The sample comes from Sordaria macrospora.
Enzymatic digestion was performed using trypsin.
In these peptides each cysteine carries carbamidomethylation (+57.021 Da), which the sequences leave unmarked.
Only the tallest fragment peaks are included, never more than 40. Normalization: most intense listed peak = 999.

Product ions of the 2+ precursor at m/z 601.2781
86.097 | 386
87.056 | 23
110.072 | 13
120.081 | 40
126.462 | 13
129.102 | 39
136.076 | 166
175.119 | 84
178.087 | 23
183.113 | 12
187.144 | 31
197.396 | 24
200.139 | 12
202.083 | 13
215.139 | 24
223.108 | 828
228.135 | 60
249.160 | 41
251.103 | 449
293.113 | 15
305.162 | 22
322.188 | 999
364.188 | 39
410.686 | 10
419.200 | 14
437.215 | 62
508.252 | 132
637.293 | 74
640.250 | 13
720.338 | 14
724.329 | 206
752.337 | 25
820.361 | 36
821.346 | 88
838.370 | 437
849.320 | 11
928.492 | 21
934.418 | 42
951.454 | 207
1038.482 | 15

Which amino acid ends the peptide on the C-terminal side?
The residue is arginine (R).

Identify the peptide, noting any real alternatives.
#1 SYINSEAN(+0.98)FR | 0.99

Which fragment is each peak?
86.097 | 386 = imm(L/I)
87.056 | 23 = imm(N)
110.072 | 13 = ?
120.081 | 40 = imm(F)
126.462 | 13 = ?
129.102 | 39 = ?
136.076 | 166 = imm(Y)
175.119 | 84 = y1
178.087 | 23 = ?
183.113 | 12 = ?
187.144 | 31 = ?
197.396 | 24 = ?
200.139 | 12 = internal IN-CO
202.083 | 13 = internal NS
215.139 | 24 = ?
223.108 | 828 = a2
228.135 | 60 = internal IN
249.160 | 41 = ?
251.103 | 449 = b2
293.113 | 15 = ?
305.162 | 22 = y2-NH3
322.188 | 999 = y2
364.188 | 39 = b3
410.686 | 10 = y7-H2O++
419.200 | 14 = ?
437.215 | 62 = y3
508.252 | 132 = y4
637.293 | 74 = y5
640.250 | 13 = ?
720.338 | 14 = ?
724.329 | 206 = y6
752.337 | 25 = ?
820.361 | 36 = y7-H2O
821.346 | 88 = y7-NH3
838.370 | 437 = y7
849.320 | 11 = ?
928.492 | 21 = ?
934.418 | 42 = ?
951.454 | 207 = y8
1038.482 | 15 = ?

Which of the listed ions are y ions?
y1, y2, y3, y4, y5, y6, y7 and y8.

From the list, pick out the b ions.
b2 and b3.